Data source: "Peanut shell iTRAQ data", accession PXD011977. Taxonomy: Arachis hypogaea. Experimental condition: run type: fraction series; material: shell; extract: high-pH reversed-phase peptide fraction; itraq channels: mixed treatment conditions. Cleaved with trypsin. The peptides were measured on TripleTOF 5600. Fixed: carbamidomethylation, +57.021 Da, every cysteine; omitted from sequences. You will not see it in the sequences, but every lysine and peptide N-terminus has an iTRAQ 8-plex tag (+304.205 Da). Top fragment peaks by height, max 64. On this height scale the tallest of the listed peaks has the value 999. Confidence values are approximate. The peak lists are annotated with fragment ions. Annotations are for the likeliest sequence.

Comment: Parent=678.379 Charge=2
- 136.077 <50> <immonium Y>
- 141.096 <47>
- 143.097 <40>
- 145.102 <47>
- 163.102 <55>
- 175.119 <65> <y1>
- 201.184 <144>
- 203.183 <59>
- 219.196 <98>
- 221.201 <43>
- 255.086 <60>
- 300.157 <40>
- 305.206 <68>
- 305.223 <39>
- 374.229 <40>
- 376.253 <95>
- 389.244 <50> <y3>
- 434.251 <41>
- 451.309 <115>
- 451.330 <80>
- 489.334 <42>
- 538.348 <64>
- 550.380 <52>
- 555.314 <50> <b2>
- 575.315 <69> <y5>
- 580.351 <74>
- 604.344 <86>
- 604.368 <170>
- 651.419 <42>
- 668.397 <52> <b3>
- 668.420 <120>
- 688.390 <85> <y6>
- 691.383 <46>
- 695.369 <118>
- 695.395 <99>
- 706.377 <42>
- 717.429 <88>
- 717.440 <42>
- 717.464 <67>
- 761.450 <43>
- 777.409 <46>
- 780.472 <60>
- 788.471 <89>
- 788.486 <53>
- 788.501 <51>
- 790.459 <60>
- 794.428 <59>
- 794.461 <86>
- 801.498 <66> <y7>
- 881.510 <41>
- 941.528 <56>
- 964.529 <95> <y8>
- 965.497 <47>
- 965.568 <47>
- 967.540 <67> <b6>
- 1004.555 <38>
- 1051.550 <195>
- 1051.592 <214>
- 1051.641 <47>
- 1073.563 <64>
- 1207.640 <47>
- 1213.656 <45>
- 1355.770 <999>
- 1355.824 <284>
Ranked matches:
#1 SYILGELTR (strong)
Molecular formula: C54[13C]7H102N15[15N]O18
Monoisotopic mass: 1354.7763 Da
Share of listed intensity explained: 12%
Cleavages seen: 6 of 8
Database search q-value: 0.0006
Residues the ladder does not order: G5-E6, L7-T8
Probable co-eluting peptide: AIDLAESSFVDKE (3+), giving b2 489.334, b4 717.440, b5 788.486, y4 794.461, y5 941.528, b7 1004.555